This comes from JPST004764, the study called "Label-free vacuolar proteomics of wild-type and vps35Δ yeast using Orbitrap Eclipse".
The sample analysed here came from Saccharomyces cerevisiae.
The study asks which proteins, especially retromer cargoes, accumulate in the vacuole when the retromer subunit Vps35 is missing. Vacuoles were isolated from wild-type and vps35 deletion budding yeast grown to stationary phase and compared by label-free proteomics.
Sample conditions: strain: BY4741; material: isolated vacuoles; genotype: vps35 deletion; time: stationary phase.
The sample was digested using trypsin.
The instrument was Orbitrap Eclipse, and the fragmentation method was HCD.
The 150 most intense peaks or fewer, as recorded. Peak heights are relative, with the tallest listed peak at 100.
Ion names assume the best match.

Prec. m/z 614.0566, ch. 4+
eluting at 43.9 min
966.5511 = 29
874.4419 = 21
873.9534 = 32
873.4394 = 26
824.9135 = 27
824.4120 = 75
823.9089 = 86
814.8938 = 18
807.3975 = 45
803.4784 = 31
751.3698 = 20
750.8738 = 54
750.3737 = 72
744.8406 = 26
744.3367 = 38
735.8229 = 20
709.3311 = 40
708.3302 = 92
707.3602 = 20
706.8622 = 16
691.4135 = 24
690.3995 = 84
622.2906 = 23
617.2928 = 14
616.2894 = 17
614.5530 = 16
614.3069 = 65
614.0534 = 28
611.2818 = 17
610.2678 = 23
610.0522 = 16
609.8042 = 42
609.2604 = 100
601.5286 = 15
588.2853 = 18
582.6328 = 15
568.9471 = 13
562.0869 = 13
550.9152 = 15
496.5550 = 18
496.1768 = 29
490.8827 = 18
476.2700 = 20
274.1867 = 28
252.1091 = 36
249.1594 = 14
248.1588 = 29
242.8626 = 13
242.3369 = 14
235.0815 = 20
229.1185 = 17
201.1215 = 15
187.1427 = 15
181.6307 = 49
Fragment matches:
248.1588 y2 +TK
476.2700 y4 +EV
690.3995 y6 +TI
803.4784 y7 +L
966.5511 y8 +Y
706.8622 y12^2+
750.3737 y13^2+ +S
823.9089 y14^2+ +F
873.4394 y15^2+ +V
582.6328 y15^3+
252.1091 b2 +NH
496.1768 b4 +DE
609.2604 b5 +L
708.3302 b6 +V
807.3975 b7 +V
744.3367 b13^2+
496.5550 b13^3+
550.9152 b14^3+ +Y
622.2906 b16^3+ +LT
814.8938 y14-H2O^2+
235.0815 b2-NH3
735.8229 b13-NH3^2+
609.8042 parent-NH3^4+
614.0534 parent^4+
201.1215 VT internal
229.1185 EV internal
610.0522 parent-NH3^4+ isotope
610.2678 b5 isotope
614.3069 parent^4+ isotope
614.5530 parent^4+ 2nd isotope
707.3602 y12^2+ isotope
709.3311 b6 isotope
744.8406 b13^2+ isotope
750.8738 y13^2+ isotope
751.3698 y13^2+ 2nd isotope
824.4120 y14^2+ isotope
824.9135 y14^2+ 2nd isotope
Candidate: NHDELVVFSHDGHYLTIEVTK
Reliability: very high
Formula: C110H165N29O35 | Matched intensity: 80% | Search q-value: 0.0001 | From protein: ER membrane protein complex subunit 1 (EMC1, P25574) | Location: 342-362 | Residues the ladder does not order: N1-H2, D3-E4, H10-H13, E18-V19, T20-K21